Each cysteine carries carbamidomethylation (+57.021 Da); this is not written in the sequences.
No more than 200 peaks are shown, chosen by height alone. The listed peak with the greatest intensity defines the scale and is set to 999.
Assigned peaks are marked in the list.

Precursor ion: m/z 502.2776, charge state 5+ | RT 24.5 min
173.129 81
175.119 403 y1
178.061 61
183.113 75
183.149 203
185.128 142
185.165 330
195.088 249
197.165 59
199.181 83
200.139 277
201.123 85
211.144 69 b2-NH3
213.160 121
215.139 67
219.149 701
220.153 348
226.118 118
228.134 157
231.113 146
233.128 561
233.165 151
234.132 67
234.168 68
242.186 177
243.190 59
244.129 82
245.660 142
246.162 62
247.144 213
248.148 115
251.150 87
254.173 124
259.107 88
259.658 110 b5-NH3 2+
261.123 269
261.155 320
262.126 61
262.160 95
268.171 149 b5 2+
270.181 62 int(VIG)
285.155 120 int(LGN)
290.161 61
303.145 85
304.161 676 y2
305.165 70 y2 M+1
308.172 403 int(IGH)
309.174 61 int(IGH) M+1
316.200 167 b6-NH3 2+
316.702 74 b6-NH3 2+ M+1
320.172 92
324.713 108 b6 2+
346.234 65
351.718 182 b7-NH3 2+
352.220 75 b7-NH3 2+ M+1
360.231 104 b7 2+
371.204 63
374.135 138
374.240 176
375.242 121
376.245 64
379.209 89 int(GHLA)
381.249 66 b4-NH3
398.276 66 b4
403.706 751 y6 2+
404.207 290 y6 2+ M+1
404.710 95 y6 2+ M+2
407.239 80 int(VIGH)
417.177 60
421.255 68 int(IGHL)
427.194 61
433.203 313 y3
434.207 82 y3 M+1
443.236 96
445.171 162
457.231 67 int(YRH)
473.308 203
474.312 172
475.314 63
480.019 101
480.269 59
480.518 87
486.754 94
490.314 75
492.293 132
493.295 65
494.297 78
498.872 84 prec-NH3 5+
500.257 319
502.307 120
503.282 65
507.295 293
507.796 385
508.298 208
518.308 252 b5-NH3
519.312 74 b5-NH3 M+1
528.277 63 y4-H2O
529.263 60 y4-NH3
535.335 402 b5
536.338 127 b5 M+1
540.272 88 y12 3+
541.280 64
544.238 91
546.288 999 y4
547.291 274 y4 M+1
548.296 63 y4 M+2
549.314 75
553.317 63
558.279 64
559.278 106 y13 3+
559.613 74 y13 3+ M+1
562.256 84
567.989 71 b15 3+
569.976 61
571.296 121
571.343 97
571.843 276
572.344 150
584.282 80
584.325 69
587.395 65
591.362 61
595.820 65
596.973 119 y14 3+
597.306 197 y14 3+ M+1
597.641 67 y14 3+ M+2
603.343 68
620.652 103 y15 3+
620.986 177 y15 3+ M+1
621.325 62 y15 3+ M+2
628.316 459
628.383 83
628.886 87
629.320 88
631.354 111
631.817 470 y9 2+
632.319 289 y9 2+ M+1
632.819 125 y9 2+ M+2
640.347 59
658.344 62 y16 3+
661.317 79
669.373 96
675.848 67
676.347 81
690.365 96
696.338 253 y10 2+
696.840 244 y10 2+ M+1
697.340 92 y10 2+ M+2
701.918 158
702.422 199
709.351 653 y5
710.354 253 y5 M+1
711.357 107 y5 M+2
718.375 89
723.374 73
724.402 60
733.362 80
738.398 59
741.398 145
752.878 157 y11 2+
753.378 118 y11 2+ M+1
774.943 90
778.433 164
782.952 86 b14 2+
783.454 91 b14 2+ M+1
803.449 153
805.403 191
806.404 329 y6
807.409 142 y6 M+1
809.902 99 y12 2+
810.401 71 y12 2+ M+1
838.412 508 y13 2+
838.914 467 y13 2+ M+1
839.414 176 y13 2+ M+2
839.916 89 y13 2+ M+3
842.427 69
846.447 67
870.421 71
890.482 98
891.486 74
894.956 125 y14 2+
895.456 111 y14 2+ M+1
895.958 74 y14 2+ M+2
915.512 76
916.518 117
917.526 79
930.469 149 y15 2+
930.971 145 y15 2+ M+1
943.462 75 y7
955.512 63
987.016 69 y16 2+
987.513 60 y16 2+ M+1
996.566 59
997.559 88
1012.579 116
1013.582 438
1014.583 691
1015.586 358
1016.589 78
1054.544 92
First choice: KVIGHLALGNLEYRHPYLEER - 0.99
Mods: none
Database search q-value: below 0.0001
Protein match: ATP synthase gamma chain (atpG, B6EHG5)
Protein positions: 51-71
Stretches of unproven order: K1-G4, Y13-R14

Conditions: The sample was obtained from Aliivibrio salmonicida LFI1238. The protein sample was treated with trypsin for digestion. Fragmentation was carried out by HCD, with Q Exactive as the instrument.